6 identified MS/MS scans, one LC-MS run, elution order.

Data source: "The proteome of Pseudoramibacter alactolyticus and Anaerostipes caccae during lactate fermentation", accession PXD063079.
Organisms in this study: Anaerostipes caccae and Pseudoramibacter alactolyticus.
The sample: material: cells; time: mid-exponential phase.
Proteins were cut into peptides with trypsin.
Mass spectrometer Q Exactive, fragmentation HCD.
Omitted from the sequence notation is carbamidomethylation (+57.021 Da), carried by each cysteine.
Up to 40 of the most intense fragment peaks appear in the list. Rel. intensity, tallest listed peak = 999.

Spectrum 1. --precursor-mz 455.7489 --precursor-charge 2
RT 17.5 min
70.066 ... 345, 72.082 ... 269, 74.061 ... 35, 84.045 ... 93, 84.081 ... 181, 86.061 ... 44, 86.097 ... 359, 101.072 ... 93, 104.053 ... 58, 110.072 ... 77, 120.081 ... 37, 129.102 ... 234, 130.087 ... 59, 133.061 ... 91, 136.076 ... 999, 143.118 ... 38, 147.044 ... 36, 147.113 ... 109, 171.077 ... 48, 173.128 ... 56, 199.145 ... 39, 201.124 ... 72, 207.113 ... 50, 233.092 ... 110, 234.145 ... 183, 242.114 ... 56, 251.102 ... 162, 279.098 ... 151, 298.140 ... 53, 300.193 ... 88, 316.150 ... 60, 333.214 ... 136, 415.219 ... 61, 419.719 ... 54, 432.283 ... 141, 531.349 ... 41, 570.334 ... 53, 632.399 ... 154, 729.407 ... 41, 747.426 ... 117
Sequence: YDTVVVSK, 0.99
Precursor mass error: +2.7 ppm; Bond coverage: 7 of 7
Peak identities:
72.082 immonium V
74.061 immonium T
84.081 immonium K-NH3
129.102 y1-H2O
130.087 y1-NH3
136.076 immonium Y
147.113 y1
173.128 TV-CO internal
199.145 VV internal
201.124 TV internal
234.145 y2
251.102 a2
279.098 b2
298.140 DTV-H2O internal
300.193 TVV internal
316.150 DTV internal
333.214 y3
415.219 DTVV internal
432.283 y4
531.349 y5
632.399 y6
747.426 y7

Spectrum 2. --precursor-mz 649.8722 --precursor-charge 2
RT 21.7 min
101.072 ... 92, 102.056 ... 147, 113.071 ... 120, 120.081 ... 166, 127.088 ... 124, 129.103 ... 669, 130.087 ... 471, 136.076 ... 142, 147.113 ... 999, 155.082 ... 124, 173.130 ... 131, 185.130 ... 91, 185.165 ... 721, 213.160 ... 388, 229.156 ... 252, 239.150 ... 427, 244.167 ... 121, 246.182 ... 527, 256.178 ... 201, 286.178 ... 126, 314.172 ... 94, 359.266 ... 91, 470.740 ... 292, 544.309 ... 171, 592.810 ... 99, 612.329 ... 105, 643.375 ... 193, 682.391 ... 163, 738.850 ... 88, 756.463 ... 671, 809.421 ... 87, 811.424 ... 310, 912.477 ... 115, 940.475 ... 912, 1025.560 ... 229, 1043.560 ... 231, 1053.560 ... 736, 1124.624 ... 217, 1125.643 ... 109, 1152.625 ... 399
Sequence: VRPLSEEELVK, 0.99
Precursor mass error: +4.4 ppm; Bond coverage: 6 of 10
Peak identities:
102.056 immonium E
129.103 y1-H2O
130.087 y1-NH3
147.113 y1
185.165 LV-CO internal
213.160 LV internal
229.156 y2-NH3
239.150 b2-NH3
246.182 y2
256.178 b2
359.266 y3
470.740 b8²⁺
682.391 b6
811.424 b7
912.477 a8
940.475 b8
1025.560 y9-H2O
1043.560 y9
1053.560 b9
1152.625 b10

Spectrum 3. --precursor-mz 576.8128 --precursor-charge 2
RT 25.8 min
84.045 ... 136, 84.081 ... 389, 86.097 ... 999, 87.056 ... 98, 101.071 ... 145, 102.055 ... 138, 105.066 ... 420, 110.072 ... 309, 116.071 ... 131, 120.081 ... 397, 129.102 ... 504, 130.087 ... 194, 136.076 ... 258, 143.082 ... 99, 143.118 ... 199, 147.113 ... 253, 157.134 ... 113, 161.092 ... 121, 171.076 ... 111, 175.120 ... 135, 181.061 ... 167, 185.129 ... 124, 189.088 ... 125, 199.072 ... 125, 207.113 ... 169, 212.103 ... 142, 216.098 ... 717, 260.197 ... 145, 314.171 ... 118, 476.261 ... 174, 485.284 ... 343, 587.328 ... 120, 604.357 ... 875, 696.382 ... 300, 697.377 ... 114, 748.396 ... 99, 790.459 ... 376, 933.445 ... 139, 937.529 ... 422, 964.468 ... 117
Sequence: SQFSVPGFRK, 0.90
Precursor mass error: +2.0 ppm; Bond coverage: 4 of 9
Peak identities:
84.045 immonium Q-NH3
84.081 immonium K-NH3
101.071 immonium Q
120.081 immonium F
129.102 y1-H2O
130.087 y1-NH3
147.113 y1
199.072 b2-NH3
216.098 b2
587.328 y5-NH3
604.357 y5
790.459 y7
937.529 y8

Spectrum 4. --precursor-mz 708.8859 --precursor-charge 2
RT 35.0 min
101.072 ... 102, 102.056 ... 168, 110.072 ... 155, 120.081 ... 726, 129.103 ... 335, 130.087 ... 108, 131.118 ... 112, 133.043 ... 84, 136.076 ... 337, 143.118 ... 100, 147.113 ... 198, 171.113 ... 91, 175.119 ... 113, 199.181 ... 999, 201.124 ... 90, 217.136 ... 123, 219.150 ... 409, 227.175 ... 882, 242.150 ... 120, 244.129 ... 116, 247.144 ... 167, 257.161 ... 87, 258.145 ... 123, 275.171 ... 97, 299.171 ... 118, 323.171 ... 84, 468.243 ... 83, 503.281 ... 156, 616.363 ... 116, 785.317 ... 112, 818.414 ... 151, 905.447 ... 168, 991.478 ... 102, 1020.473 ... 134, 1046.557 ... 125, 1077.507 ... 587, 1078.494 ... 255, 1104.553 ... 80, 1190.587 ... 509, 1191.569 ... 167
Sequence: ILLGDSSDIDLQK, 0.99
Precursor mass error: +4.6 ppm; Bond coverage: 9 of 12
Peak identities:
101.072 immonium Q
129.103 y1-H2O
130.087 y1-NH3
143.118 LG-CO internal
147.113 y1
171.113 LG internal
199.181 a2
227.175 b2
242.150 LQ internal
257.161 y2-H2O
258.145 y2-NH3
275.171 y2
503.281 y4
616.363 y5
818.414 y7
905.447 y8
1020.473 y9
1077.507 y10
1190.587 y11

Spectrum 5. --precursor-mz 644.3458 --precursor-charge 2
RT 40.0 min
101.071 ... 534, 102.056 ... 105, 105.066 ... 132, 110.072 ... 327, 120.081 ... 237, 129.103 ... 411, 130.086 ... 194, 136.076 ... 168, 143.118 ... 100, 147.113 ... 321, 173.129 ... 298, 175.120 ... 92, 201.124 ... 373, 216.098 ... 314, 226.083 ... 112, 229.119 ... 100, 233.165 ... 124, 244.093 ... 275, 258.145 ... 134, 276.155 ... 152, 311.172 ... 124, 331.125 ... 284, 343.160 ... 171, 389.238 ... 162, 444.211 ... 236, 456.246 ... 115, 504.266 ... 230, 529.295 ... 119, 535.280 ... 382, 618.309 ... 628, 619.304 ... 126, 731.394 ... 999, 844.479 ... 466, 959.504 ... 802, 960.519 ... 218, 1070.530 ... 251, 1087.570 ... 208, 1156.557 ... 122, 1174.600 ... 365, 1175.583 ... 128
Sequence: LSQDILNDLEK, 0.99
Precursor mass error: +4.1 ppm; Bond coverage: 10 of 10
Peak identities:
101.071 immonium Q
102.056 immonium E
129.103 y1-H2O
130.086 y1-NH3
147.113 y1
173.129 a2
201.124 b2
216.098 SQ internal
229.119 DI internal
244.093 QD internal
258.145 y2-H2O
276.155 y2
311.172 b3-H2O
331.125 SQD internal
343.160 LND internal
389.238 y3
444.211 b4
456.246 DILN internal
504.266 y4
535.280 y9-H2O²⁺
618.309 y5
731.394 y6
844.479 y7
959.504 y8
1070.530 y9-NH3
1087.570 y9
1174.600 y10

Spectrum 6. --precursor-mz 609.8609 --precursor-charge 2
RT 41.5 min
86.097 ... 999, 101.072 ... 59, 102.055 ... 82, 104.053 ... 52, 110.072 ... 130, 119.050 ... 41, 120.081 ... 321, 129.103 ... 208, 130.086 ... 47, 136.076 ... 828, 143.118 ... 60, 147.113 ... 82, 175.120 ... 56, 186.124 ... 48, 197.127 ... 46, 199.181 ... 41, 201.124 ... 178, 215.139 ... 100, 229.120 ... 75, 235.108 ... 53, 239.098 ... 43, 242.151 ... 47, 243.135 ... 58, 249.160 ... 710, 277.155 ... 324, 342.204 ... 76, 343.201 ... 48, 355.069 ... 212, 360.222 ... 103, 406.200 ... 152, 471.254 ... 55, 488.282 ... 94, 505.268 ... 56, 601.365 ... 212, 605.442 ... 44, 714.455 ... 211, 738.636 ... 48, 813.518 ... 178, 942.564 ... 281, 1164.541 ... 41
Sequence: YLEVILQNVK, 0.99
Precursor mass error: +4.3 ppm; Bond coverage: 7 of 9
Peak identities:
86.097 immonium L/I
101.072 immonium Q
102.055 immonium E
129.103 y1-H2O
130.086 y1-NH3
136.076 immonium Y
147.113 y1
201.124 EV-CO internal
215.139 LE-CO internal
229.120 EV internal
242.151 LQ internal
243.135 LE internal
249.160 a2
277.155 b2
342.204 LEV internal
343.201 y3-NH3
360.222 y3
406.200 b3
471.254 y4-NH3
488.282 y4
505.268 b4
601.365 y5
714.455 y6
813.518 y7
942.564 y8